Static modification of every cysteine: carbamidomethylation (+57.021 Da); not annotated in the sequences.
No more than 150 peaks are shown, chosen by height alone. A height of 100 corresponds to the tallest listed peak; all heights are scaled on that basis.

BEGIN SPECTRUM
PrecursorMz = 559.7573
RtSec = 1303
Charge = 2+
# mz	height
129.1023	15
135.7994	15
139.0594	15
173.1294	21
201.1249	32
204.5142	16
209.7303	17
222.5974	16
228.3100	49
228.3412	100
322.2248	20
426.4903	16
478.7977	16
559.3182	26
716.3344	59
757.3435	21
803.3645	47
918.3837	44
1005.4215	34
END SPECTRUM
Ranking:
* LSDSPNTNDR: highly likely, 90%
Mods: none
Molecular formula: C43H71N15O20
Monoisotopic mass: 1117.5000 Da
Share of listed intensity explained: 41%
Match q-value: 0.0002
From protein: Type IV pilus biogenesis and competence protein pilQ (pilQ, A0AAX2J4L8)
Location: 391-400
Neutral mass: 1117.500 Da
Order not fixed by the main ion series: P5-R10
Explained peaks:
m/z 716.33: y6
m/z 803.36: y7
m/z 918.38: y8
m/z 1005.42: y9
m/z 201.12: b2
m/z 173.13: a2

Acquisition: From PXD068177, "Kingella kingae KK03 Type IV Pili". Material from Kingella kingae PYKK081 was analysed. Proteomic identification of proteins in purified type IV pili from wild-type Kingella kingae strain KK03, used to find the minor pilins that make up the pilus. A single pilus preparation was analysed; the rest of the study used genetics, adherence, motility and transformation assays. Recorded for this sample: strain: KK03; genotype: wild type; material: purified type IV pili; medium: chocolate agar. The peptides come from proteins digested with trypsin. Data acquired on Orbitrap Exploris 480.